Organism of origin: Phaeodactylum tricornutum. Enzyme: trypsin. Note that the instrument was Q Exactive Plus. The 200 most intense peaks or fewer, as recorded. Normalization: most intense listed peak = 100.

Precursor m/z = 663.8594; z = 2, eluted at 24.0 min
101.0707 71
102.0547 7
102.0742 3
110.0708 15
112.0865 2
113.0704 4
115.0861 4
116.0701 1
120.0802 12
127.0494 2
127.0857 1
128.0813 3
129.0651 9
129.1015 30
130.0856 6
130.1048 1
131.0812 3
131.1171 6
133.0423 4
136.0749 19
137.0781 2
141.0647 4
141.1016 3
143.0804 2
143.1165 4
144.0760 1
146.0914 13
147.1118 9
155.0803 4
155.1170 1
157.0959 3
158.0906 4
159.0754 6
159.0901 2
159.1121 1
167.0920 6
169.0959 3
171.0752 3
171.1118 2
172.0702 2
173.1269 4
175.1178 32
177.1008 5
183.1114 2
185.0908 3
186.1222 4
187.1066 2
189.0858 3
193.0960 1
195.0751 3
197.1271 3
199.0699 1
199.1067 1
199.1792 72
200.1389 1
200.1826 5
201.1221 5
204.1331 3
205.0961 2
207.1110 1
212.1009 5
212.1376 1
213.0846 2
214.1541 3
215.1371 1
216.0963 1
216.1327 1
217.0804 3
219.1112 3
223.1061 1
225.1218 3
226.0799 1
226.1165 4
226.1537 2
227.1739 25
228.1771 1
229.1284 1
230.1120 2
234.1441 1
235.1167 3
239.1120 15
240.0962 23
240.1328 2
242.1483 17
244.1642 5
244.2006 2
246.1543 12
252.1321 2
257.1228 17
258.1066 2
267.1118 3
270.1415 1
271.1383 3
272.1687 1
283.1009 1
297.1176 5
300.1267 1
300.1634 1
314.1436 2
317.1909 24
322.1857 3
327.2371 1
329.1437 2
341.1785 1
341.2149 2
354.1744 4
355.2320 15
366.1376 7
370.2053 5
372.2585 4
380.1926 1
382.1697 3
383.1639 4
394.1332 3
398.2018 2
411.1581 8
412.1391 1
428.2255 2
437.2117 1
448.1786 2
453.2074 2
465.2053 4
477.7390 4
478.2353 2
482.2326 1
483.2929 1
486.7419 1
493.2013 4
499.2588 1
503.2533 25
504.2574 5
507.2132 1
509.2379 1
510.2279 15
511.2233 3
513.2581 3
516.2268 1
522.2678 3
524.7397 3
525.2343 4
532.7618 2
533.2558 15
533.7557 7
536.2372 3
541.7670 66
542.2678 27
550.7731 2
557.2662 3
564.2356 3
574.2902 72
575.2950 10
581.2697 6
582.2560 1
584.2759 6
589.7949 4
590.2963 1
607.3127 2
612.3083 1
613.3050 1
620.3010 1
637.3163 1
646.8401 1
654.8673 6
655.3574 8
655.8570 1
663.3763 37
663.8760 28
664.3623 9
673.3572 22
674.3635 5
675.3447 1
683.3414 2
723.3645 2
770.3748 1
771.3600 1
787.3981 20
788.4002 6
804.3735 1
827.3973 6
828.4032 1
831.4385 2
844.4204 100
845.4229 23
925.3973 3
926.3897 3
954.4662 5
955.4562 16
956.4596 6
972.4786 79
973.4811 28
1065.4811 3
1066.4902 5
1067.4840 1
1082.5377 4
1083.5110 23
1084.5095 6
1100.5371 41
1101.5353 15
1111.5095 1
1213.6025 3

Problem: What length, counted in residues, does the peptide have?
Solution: 12 amino acid residues.

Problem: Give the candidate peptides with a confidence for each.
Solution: LLQQGNVAE[Carbamidomethyl]AAR (prob. 90%)

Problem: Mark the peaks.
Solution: 101.0707 [immonium Q] | 102.0742 [immonium Q isotope] | 112.0865 [immonium R-NH3] | 115.0861 [internal AA-CO] | 143.0804 [internal AA] | 143.1165 [internal VA-CO] | 144.0760 [internal GN-CO] | 158.0906 [y1-NH3] | 171.1118 [internal VA] | 172.0702 [internal GN] | 175.1178 [y1] | 199.1792 [a2] | 200.1826 [a2 isotope] | 214.1541 [internal LQ-CO] | 227.1739 [b2] | 228.1771 [b2 isotope] | 229.1284 [y2-NH3] | 230.1120 [internal AE[Carbamidomethyl]-CO] | 240.0962 [internal AE[Carbamidomethyl]-H2O] | 242.1483 [internal LQ] | 246.1543 [y2] | 257.1228 [internal QQ] | 258.1066 [internal AE[Carbamidomethyl]] | 271.1383 [internal GNV] | 300.1267 [internal QGN] | 300.1634 [y3-NH3] | 314.1436 [internal QQG] | 317.1909 [y3] | 327.2371 [a3] | 329.1437 [internal AE[Carbamidomethyl]A] | 355.2320 [b3] | 370.2053 [internal LQQ] | 477.7390 [y9-H2O²⁺] | 483.2929 [b4] | 486.7419 [y9²⁺] | 503.2533 [y4] | 504.2574 [y4 isotope] | 541.7670 [y10-H2O²⁺] | 542.2678 [y10-H2O²⁺ isotope] | 550.7731 [y10²⁺] | 557.2662 [y5-NH3] | 574.2902 [y5] | 575.2950 [y5 isotope] | 607.3127 [y11²⁺] | 673.3572 [y6] | 674.3635 [y6 isotope] | 770.3748 [y7-NH3] | 787.3981 [y7] | 788.4002 [y7 isotope] | 827.3973 [y8-NH3] | 828.4032 [y8-NH3 isotope] | 844.4204 [y8] | 845.4229 [y8 isotope] | 954.4662 [y9-H2O] | 955.4562 [y9-NH3] | 956.4596 [y9-NH3 isotope] | 972.4786 [y9] | 973.4811 [y9 isotope] | 1083.5110 [y10-NH3] | 1084.5095 [y10-NH3 isotope] | 1100.5371 [y10] | 1101.5353 [y10 isotope]

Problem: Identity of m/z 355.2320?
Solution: The annotation at m/z 355.2320 is b3, which stands for the first 3 residues (LLQ), charge 1+.